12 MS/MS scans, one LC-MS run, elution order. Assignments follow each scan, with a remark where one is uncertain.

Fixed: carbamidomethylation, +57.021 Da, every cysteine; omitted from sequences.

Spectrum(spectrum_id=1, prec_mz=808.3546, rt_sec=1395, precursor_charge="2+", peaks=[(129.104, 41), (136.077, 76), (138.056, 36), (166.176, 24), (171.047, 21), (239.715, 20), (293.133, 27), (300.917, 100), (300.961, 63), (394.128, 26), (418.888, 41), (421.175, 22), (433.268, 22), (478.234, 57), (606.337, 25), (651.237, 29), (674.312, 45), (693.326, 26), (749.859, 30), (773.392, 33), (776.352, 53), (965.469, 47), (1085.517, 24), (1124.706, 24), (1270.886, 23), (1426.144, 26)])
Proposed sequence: DDYQETEEKPM[Oxidation]SK
Assignment confidence: 90%
Not ruled out: none in contention
PTMs: oxidation on M11; Calculated mass: 1614.6719 Da; Share of listed intensity explained: 42%; Order taken from the database: Q4-E5, T6-E8, P10-K13
Ion assignments:
136.077 → imm Y
478.234 → y(4)
776.352 → parent-CH4SO++
965.469 → y(8)
129.104 → y(1)-H2O
651.237 → b(5)
394.128 → b(3)
693.326 → y(11)++
606.337 → y(5)
421.175 → int YQE

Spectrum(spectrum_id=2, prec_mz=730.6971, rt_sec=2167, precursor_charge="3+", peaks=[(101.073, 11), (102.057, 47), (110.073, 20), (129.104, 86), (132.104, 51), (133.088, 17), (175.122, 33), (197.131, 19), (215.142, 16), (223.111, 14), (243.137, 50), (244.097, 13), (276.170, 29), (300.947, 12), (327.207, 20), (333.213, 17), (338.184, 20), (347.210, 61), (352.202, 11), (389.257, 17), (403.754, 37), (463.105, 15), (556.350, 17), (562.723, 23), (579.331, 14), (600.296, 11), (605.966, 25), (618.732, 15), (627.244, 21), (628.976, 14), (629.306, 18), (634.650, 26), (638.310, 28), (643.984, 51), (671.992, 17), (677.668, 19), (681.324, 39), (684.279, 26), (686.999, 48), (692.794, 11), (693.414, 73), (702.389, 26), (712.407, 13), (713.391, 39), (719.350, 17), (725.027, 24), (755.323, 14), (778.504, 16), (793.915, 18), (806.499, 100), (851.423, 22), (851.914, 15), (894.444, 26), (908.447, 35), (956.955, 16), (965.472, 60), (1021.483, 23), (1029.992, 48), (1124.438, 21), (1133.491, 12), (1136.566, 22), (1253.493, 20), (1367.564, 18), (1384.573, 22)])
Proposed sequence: KVNITHLPSQSDHEDNNEI
Assignment confidence: 90%
Not ruled out: none in contention
PTMs: none; Calculated mass: 2189.0349 Da; Share of listed intensity explained: 48%; Order taken from the database: K1-T5, P8-E14
Ion assignments:
806.499 → b(7)
693.414 → b(6)
347.210 → b(6)++
965.472 → b(17)++
132.104 → y(1)
243.137 → y(2)-H2O
1029.992 → b(18)++
102.057 → imm E
403.754 → b(7)++
908.447 → b(16)++
684.279 → y(12)-NH3++
725.027 → parent-NH3+++
1021.483 → b(18)-NH3++
1384.573 → y(12)
851.423 → b(15)++
327.207 → int VNI
110.073 → imm H
1367.564 → y(12)-NH3
793.915 → b(14)++
556.350 → b(5)
956.955 → b(17)-NH3++
778.504 → a(7)
352.202 → int ITH
692.794 → y(12)++
101.073 → imm Q

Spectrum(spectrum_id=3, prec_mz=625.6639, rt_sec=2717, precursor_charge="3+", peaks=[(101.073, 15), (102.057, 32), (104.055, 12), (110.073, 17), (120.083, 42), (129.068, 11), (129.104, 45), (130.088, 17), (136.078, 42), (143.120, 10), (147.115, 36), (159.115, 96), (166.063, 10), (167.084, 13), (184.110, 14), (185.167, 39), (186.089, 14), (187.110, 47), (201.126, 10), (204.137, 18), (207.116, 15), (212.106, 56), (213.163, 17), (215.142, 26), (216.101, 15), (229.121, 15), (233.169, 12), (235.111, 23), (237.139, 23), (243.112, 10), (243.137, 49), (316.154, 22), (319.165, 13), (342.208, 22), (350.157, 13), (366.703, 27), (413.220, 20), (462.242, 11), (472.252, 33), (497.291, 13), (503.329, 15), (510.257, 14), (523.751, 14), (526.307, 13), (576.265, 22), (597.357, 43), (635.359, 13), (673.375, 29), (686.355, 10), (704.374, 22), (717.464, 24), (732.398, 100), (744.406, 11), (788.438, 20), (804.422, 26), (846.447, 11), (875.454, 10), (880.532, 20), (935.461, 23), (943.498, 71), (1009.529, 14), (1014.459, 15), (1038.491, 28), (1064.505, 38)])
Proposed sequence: IEVFSQVEPNPSSNTVK
Assignment confidence: 90%
Not ruled out: none in contention
PTMs: none; Calculated mass: 1873.9422 Da; Share of listed intensity explained: 36%; Order taken from the database: I1-E2, F4-Q6, V7-E8, P11-V16
Ion assignments:
732.398 → y(7)
943.498 → y(9)
243.137 → b(2)
129.104 → y(1)-H2O
120.083 → imm F
147.115 → y(1)
472.252 → y(9)++
102.057 → imm E
366.703 → y(7)++
215.142 → a(2)
704.374 → b(6)
342.208 → b(3)
130.088 → y(1)-NH3
101.073 → imm Q
846.447 → y(8)
462.242 → int VFSQ
686.355 → b(6)-H2O

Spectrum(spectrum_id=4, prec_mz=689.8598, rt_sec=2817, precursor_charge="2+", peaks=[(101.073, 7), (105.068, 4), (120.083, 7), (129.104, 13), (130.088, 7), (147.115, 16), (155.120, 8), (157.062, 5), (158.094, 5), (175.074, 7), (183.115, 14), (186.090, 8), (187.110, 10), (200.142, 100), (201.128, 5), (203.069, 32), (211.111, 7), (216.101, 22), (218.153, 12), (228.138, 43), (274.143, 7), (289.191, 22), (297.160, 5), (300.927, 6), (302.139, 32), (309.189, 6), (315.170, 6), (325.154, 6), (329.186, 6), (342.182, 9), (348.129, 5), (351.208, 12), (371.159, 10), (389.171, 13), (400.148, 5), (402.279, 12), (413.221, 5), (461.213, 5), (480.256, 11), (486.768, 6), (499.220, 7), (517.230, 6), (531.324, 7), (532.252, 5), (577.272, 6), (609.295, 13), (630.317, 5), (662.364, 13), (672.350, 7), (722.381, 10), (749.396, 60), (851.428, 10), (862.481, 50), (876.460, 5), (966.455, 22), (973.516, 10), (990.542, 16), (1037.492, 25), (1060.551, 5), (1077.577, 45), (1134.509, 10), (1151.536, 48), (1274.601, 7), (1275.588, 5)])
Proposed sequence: SDVSQLSMEIAAK
Assignment confidence: 99%
Not ruled out: none in contention
PTMs: none; Calculated mass: 1377.6810 Da; Share of listed intensity explained: 64%; Order taken from the database: S1-D2
Ion assignments:
200.142 → y(2)-H2O
749.396 → y(7)
862.481 → y(8)
1077.577 → y(10)
203.069 → b(2)
302.139 → b(3)
289.191 → y(3)
216.101 → int SQ
147.115 → y(1)
990.542 → y(9)
662.364 → y(6)
389.171 → b(4)
129.104 → y(1)-H2O
402.279 → y(4)
218.153 → y(2)
371.159 → b(4)-H2O
187.110 → int VS
973.516 → y(9)-NH3
101.073 → imm Q
175.074 → a(2)
130.088 → y(1)-NH3
274.143 → a(3)
499.220 → b(5)-H2O
531.324 → y(5)
315.170 → int VSQ
486.768 → y(9)-H2O++
329.186 → int SQL
517.230 → b(5)
630.317 → b(6)
461.213 → int LSME
1060.551 → y(10)-NH3
348.129 → int SME
297.160 → int VSQ-H2O
201.128 → y(2)-NH3
Probably co-isolated: NLNADEIEEGFK, charge 2, m/z 689.84; its peaks: b(2) 228.138, b(3) 342.182, y(3) 351.208, b(4) 413.221, y(5) 609.295, y(6) 722.381, y(7) 851.428, y(8) 966.455, y(9) 1037.492, y(10) 1151.536

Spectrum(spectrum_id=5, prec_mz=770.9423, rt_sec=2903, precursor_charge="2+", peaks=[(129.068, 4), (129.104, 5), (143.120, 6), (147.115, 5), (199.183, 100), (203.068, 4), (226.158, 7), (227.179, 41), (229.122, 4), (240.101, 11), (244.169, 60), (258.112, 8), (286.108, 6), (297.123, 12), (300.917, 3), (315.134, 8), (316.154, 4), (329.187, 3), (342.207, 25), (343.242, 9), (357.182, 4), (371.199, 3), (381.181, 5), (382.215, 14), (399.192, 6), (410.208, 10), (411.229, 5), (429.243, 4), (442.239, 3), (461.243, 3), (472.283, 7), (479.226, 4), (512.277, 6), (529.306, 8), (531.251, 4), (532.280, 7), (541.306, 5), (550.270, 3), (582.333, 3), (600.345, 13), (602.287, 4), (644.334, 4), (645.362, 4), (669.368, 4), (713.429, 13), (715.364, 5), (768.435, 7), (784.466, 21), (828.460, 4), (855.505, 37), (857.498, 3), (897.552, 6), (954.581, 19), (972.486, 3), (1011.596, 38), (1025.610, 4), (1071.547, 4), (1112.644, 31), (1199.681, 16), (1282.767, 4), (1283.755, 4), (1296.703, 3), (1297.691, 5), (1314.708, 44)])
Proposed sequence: IIDSTGGLALQEVPK
Assignment confidence: 99%
Not ruled out: none in contention
PTMs: none; Calculated mass: 1539.8508 Da; Share of listed intensity explained: 74%; Order taken from the database: none
Ion assignments:
199.183 → a(2)
244.169 → y(2)
1314.708 → y(13)
227.179 → b(2)
1011.596 → y(10)
1112.644 → y(11)
342.207 → b(3)
784.466 → y(7)
954.581 → y(9)
1199.681 → y(12)
600.345 → y(5)
713.429 → y(6)
240.101 → int QE-H2O
343.242 → y(3)
258.112 → int QE
472.283 → y(4)
226.158 → y(2)-H2O
897.552 → y(8)
512.277 → b(5)-H2O
147.115 → y(1)
129.104 → y(1)-H2O
411.229 → b(4)-H2O
1297.691 → y(13)-NH3
644.334 → b(7)
828.460 → b(9)
429.243 → b(4)
229.122 → int ID
203.068 → int DS
357.182 → int QEV
316.154 → int IDS
442.239 → int ALQE
582.333 → y(5)-H2O
1296.703 → y(13)-H2O
329.187 → int TGGL
371.199 → int LQE

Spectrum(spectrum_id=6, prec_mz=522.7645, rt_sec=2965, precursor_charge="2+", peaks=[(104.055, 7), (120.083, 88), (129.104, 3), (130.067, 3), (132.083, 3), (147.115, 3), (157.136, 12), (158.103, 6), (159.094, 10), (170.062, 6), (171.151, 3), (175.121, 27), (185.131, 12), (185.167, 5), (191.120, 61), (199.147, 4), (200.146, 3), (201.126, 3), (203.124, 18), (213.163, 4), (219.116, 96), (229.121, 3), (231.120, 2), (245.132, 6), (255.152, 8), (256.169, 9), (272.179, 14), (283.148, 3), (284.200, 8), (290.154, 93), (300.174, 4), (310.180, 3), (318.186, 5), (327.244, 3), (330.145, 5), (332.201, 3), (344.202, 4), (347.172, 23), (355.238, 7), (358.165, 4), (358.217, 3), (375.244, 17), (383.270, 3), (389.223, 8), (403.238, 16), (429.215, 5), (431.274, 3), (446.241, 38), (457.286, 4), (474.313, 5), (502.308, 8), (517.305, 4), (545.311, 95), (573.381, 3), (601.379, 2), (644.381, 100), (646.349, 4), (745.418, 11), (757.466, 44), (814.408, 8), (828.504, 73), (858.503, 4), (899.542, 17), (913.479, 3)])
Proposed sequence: MVDIEFYK
Assignment confidence: 90%
Not ruled out: none in contention
PTMs: none; Calculated mass: 1043.4998 Da; Share of listed intensity explained: 13%; Order taken from the database: D3-F6
Ion assignments:
120.083 → imm F
203.124 → a(2)
814.408 → y(6)
104.055 → imm M
310.180 → y(2)
913.479 → y(7)
129.104 → y(1)-H2O
147.115 → y(1)
231.120 → b(2)
Probably co-isolated: WLVELQEK, charge 2, m/z 522.80; its peaks: b(2) 300.174, y(4) 517.305, y(5) 646.349, y(6) 745.418, y(7) 858.503

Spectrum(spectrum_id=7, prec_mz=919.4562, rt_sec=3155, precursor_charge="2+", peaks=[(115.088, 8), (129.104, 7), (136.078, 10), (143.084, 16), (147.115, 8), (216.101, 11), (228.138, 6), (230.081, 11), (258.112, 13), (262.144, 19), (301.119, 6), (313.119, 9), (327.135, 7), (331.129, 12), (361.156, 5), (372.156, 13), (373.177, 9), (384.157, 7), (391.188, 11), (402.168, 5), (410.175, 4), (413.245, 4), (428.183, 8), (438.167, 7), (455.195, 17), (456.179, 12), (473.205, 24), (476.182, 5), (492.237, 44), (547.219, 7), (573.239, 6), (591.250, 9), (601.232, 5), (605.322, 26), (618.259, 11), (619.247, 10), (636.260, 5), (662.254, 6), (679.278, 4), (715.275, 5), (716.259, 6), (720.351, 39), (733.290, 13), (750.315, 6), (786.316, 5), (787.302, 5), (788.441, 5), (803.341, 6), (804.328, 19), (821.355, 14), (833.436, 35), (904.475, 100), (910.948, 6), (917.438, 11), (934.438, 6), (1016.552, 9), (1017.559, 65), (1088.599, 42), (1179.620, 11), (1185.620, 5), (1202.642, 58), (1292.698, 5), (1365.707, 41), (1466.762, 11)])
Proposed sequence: AADNTYNAIALDITEDK
Assignment confidence: 99%
Not ruled out: none in contention
PTMs: none; Calculated mass: 1836.8741 Da; Share of listed intensity explained: 84%; Order taken from the database: none
Ion assignments:
904.475 → y(8)
1017.559 → y(9)
1202.642 → y(11)
492.237 → y(4)
1088.599 → y(10)
1365.707 → y(12)
720.351 → y(6)
833.436 → y(7)
605.322 → y(5)
473.205 → b(5)
262.144 → y(2)
804.328 → b(8)-NH3
455.195 → b(5)-H2O
143.084 → b(2)
821.355 → b(8)
733.290 → b(7)-NH3
372.156 → b(4)
258.112 → b(3)
456.179 → b(5)-NH3
331.129 → int DNT
391.188 → y(3)
1466.762 → y(13)
230.081 → int DN
618.259 → b(6)-H2O
216.101 → int NT
619.247 → b(6)-NH3
136.078 → imm Y
313.119 → int DNT-H2O
373.177 → y(3)-H2O
115.088 → a(2)
147.115 → y(1)
129.104 → y(1)-H2O
910.948 → parent-NH3++
301.119 → int ADN
750.315 → b(7)
803.341 → b(8)-H2O
934.438 → b(9)
402.168 → int ADNT
1185.620 → y(11)-NH3
413.245 → int IALD
Probably co-isolated: EDTQALYVEAETAVAAR, charge 2, m/z 918.96; its peaks: y(8) 788.441, y(10) 1016.552, y(11) 1179.620, y(12) 1292.698

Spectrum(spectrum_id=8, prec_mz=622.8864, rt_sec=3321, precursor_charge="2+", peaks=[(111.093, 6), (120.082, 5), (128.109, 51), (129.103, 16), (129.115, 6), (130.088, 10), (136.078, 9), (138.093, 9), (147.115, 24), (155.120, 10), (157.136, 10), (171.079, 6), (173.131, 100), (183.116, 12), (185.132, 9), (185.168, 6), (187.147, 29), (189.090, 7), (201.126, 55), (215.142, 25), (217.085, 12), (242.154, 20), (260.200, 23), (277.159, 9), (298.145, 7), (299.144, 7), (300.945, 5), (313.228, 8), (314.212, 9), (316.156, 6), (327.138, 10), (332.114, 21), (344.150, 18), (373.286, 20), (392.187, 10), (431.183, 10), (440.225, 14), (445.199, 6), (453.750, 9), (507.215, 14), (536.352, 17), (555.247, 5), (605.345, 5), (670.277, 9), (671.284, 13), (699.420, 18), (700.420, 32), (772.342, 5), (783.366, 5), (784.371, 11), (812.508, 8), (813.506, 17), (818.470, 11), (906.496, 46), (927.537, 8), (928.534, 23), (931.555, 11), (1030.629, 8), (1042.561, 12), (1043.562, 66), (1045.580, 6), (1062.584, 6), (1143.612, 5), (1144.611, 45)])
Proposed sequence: TLVISTILEQK
Assignment confidence: 90%
Not ruled out: none in contention
PTMs: none; Calculated mass: 1243.7388 Da; Share of listed intensity explained: 14%; Order taken from the database: T1-L2, S5-Q10
Ion assignments:
187.147 → a(2)
215.142 → b(2)
147.115 → y(1)
129.103 → y(1)-H2O
818.470 → y(7)
931.555 → y(8)
130.088 → y(1)-NH3
314.212 → b(3)
1030.629 → y(9)
Probably co-isolated: VTDDIYYLLK, charge 2, m/z 621.84; its peaks: b(2) 201.126, y(2) 260.200, b(3) 316.156, y(3) 373.286, b(4) 431.183, y(4) 536.352, y(5) 699.420, y(6) 812.508, y(7) 927.537, y(8) 1042.561, y(9) 1143.612

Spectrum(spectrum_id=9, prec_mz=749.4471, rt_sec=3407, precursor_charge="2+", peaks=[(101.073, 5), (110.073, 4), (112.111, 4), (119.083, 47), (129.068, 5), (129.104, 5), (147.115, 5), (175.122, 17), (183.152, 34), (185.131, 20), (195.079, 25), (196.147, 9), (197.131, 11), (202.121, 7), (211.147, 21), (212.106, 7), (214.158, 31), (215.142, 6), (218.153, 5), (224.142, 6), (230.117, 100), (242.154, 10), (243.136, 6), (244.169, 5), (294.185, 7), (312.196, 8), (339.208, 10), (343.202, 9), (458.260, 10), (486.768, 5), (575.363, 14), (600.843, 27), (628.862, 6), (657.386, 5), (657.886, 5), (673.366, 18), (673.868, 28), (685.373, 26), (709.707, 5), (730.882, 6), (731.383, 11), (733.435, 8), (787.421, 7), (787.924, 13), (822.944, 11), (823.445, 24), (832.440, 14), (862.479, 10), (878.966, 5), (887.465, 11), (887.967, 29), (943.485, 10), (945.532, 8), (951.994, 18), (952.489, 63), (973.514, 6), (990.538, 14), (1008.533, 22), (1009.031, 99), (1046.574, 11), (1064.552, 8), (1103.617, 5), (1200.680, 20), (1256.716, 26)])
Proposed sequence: LAIPIQESAPFLAK
Assignment confidence: 90%
Not ruled out: none in contention
PTMs: none; Calculated mass: 1496.8603 Da; Share of listed intensity explained: 15%; Order taken from the database: L1-A2, S8-A9, P10-L12
Ion assignments:
600.843 → y(11)++
1200.680 → y(11)
185.131 → b(2)
990.538 → y(9)
575.363 → y(5)
862.479 → y(8)
733.435 → y(7)
973.514 → y(9)-NH3
129.104 → y(1)-H2O
657.886 → y(12)++ isotope
101.073 → imm Q
657.386 → y(12)++
218.153 → y(2)
486.768 → y(9)-H2O++
147.115 → y(1)
1103.617 → y(10)

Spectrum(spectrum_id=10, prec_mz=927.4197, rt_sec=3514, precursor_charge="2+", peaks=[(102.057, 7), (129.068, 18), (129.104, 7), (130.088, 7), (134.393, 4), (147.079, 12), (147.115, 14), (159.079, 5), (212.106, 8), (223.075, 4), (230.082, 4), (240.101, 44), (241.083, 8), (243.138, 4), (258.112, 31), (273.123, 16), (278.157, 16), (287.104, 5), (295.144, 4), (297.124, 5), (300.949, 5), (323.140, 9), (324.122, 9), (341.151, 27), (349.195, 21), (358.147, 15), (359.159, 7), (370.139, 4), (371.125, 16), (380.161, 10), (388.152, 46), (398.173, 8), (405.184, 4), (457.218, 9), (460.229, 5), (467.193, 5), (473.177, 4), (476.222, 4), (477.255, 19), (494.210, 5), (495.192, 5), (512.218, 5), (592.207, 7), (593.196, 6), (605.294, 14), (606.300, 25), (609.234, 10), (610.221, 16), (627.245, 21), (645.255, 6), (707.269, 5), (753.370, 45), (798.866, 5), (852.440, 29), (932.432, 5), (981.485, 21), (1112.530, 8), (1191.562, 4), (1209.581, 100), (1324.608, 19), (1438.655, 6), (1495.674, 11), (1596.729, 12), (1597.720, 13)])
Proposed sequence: EQTGNDPMEVFEQAMK
Assignment confidence: 99%
Not ruled out: none in contention
PTMs: none; Calculated mass: 1852.7971 Da; Share of listed intensity explained: 79%; Order taken from the database: E1-Q2
Ion assignments:
1209.581 → y(10)
388.152 → int TGND
753.370 → y(6)
240.101 → b(2)-H2O
258.112 → b(2)
852.440 → y(7)
341.151 → b(3)-H2O
606.300 → y(5)
981.485 → y(8)
349.195 → y(3)
627.245 → b(6)-H2O
1324.608 → y(11)
477.255 → y(4)
273.123 → int TGN
278.157 → y(2)
358.147 → int PME
605.294 → y(10)++
147.115 → y(1)
1597.720 → y(14) isotope
1596.729 → y(14)
1495.674 → y(13)
457.218 → int PMEV
241.083 → b(2)-NH3
398.173 → b(4)-H2O
1112.530 → y(9)
102.057 → a(1)
129.104 → y(1)-H2O
130.088 → y(1)-NH3
359.159 → b(3)
1438.655 → y(12)
645.255 → b(6)
159.079 → int TG
460.229 → y(4)-NH3
512.218 → b(5)-H2O
798.866 → y(14)++
287.104 → int GND
230.082 → int ND
405.184 → int FEQ
476.222 → int FEQA
473.177 → int DPME
1191.562 → y(10)-H2O

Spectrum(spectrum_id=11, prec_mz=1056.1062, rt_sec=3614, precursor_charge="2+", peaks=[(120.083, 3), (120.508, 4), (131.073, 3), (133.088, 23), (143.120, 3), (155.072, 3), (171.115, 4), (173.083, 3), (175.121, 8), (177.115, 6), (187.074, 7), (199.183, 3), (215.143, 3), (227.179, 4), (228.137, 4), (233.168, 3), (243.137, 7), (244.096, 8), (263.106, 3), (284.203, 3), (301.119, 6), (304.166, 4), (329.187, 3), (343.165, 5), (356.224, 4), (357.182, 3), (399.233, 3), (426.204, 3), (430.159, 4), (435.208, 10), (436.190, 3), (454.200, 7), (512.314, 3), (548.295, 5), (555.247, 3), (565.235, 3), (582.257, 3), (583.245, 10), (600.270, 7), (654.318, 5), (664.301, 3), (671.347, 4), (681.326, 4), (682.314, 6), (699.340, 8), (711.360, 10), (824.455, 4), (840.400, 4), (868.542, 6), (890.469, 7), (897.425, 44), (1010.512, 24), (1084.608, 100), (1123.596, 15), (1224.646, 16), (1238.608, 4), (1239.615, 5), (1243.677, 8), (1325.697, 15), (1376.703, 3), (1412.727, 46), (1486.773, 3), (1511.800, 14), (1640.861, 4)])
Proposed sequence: KTQLLNAVPMEVVALDLEK
Assignment confidence: 50%
Not ruled out: none of these (50%)
Ion assignments:
1325.697 → y(12)-NH3
1243.677 → y(11)
868.542 → b(8)
1640.861 → y(15)

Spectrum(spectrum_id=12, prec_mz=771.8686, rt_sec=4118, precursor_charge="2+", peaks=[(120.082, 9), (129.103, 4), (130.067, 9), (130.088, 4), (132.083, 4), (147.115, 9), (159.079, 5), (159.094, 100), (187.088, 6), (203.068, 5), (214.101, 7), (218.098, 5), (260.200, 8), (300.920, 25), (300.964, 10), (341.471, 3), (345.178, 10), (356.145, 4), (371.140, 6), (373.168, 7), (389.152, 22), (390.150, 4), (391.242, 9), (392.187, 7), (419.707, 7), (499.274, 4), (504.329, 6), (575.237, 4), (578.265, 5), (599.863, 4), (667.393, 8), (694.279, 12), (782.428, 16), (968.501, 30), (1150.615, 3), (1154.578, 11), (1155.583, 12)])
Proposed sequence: SDWWWDYLMLK
Assignment confidence: 99%
Not ruled out: none in contention
PTMs: none; Calculated mass: 1541.7013 Da; Share of listed intensity explained: 70%; Order taken from the database: S1-D2
Ion assignments:
159.094 → imm W
968.501 → y(7)
389.152 → b(3)
782.428 → y(6)
1155.583 → y(8) isotope
1154.578 → y(8)
345.178 → int WW-CO
147.115 → y(1)
391.242 → y(3)
260.200 → y(2)
667.393 → y(5)
373.168 → int WW
392.187 → int DYL
504.329 → y(4)
371.140 → b(3)-H2O
578.265 → int WDYL
203.068 → b(2)
129.103 → y(1)-H2O
575.237 → b(4)
130.088 → y(1)-NH3

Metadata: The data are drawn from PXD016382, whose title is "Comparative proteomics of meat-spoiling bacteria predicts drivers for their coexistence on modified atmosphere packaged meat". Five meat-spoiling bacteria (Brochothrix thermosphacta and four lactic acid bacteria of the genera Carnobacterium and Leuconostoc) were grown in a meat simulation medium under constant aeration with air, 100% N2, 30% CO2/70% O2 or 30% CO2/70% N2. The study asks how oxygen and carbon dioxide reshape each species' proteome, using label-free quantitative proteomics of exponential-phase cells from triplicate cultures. Protein digestion was performed with trypsin. Fragmentation was carried out by HCD, with Q Exactive HF-X as the instrument.